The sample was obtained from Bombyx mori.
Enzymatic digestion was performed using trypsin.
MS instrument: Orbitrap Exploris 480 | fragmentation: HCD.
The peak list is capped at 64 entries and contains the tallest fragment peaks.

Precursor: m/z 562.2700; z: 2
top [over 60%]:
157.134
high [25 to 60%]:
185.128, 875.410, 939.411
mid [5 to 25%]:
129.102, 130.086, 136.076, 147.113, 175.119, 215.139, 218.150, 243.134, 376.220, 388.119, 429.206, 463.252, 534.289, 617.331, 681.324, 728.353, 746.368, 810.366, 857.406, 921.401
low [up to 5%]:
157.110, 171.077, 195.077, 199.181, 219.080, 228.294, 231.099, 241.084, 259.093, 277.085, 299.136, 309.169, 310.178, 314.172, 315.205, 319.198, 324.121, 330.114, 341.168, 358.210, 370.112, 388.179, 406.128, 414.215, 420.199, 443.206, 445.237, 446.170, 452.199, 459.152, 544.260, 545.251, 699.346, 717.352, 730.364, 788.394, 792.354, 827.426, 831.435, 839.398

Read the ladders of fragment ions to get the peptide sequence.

The precursor at m/z 562.2700 with charge 2+ has a neutral mass of 1122.525 Da.

y-ion series, C-terminus onward, starting at 19.018 (water plus a proton):
y1 147.113: +128.095 = K
y2 218.150: +71.037 = A
y3 319.198: +101.048 = T
y4 376.220: +57.022 = G
y5 463.252: +87.032 = S
y6 534.289: +71.037 = A
y7 681.324: +147.035 = M(+15.99)
y8 810.366: +129.042 = E
y9 939.411: +129.045 = E
Final y -> MH+: 184.12 = a gap that may be A + L/I (this step gives no order)

b ions: N-terminus first, starting mass one proton (1.007):
b2 185.128: +184.121 = a gap that may be A + L/I (this step gives no order)
b3 314.172: +129.044 = E

These singly charged ions give only part of the sequence: [184.121 Da]EEM[Oxidation]ASGTAK.

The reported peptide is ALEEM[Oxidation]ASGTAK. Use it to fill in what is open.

Gap 184.121 -> AL (184.121)
Its calculated mass is 1122.523 Da, and the precursor gives 1122.525.

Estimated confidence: secure
Ion assignments: 129.102 -> y(1)-H2O, 130.086 -> y(1)-NH3, 147.113 -> y(1), 157.134 -> a(2), 185.128 -> b(2), 215.139 -> internal-LE-CO, 218.150 -> y(2), 219.080 -> internal-M[Oxidation]A, 231.099 -> internal-EE-CO, 241.084 -> internal-EE-H2O, 243.134 -> internal-LE, 259.093 -> internal-EE, 277.085 -> internal-EM[Oxidation], 309.169 -> y(7)-CH4SO^2+, 314.172 -> b(3), 319.198 -> y(3), 341.168 -> y(7)^2+, 358.210 -> y(4)-H2O, 376.220 -> y(4), 388.119 -> internal-EEM[Oxidation]-H2O, 406.128 -> internal-EEM[Oxidation], 445.237 -> y(5)-H2O, 463.252 -> y(5), 534.289 -> y(6), 681.324 -> y(7), 746.368 -> y(8)-CH4SO, 792.354 -> y(8)-H2O, 810.366 -> y(8), 875.410 -> y(9)-CH4SO, 921.401 -> y(9)-H2O, 939.411 -> y(9)
Probably mixed in: SRPSTSTAAPEQSAPAK (3+, m/z 562.62): 315.205 -> y(3), 717.352 -> b(7), 788.394 -> b(8), 827.426 -> y(8)